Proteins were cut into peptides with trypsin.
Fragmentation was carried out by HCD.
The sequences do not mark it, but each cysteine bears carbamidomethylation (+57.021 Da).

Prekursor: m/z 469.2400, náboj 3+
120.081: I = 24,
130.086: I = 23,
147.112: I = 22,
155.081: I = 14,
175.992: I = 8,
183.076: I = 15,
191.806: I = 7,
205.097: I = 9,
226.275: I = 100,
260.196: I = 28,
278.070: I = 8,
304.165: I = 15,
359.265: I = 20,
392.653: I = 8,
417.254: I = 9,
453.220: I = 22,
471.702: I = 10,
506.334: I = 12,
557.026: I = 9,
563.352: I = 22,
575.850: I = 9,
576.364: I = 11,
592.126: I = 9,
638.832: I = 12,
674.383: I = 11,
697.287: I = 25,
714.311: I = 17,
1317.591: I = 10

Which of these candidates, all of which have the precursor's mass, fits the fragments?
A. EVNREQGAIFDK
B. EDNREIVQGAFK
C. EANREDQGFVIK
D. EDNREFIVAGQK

EANREDQGFVIK, candidate C.

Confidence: confident, 99%
Ion assignments: 260.196 y2+ | 697.287 b6-H2O+ | 120.081 imm F | 130.086 y1-NH3+ | 453.220 b4-H2O+ | 563.352 y5+ | 147.112 y1+ | 359.265 y3+ | 183.076 b2-H2O+ | 304.165 int GFV | 506.334 y4+ | 638.832 y11++ | 674.383 y6-NH3+ | 205.097 int GF